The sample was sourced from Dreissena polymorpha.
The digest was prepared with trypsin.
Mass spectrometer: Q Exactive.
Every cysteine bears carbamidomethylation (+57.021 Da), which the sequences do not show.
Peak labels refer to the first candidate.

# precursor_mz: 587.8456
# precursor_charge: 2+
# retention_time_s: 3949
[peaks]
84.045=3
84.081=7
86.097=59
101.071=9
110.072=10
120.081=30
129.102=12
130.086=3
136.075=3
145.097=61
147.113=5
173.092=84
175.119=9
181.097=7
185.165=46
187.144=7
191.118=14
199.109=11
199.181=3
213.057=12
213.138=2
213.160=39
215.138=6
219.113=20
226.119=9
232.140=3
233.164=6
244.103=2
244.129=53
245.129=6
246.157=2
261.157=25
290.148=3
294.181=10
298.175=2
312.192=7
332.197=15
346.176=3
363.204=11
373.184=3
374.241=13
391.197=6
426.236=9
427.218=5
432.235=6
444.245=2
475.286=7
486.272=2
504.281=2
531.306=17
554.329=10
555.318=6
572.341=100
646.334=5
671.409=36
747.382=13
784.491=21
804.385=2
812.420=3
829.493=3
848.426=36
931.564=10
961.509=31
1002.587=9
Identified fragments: y1 (147.113) | y2 (261.157) | y3 (374.241) | y4 (475.286) | y5 (572.341) | y6 (671.409) | y7 (784.491) | y8 (931.564) | b2 (173.092) | b3 (244.129) | b4 (391.197) | b5 (504.281) | y1-H2O (129.102) | y1-NH3 (130.086) | y5-H2O (554.329) | y5-NH3 (555.318) | b3-H2O (226.119) | b4-H2O (373.184) | b5-H2O (486.272) | a2 (145.097) | a4 (363.204) | int(PT-H2O) (181.097) | int(LV-CO) (185.165) | int(TL-CO) (187.144) | int(AF-CO) (191.118) | int(PT) (199.109) | int(LV) (213.160) | int(TL) (215.138) | int(AF) (219.113) | int(AAF) (290.148) | int(PTL-H2O) (294.181) | int(VPT) (298.175) | int(PTL) (312.192) | int(AFL) (332.197) | int(PTLN) (426.236) | immonium K-NH3 (84.081) | immonium L/I (86.097) | immonium F (120.081)
Likeliest peptide: TAAFLVPTLNK - very high
Modifications: none | Share of listed intensity explained: 79% | Bond coverage: 9 of 10 | From protein: RNA helicase (DPMN_135998, A0A9D4JDD9) | Residues: 344-354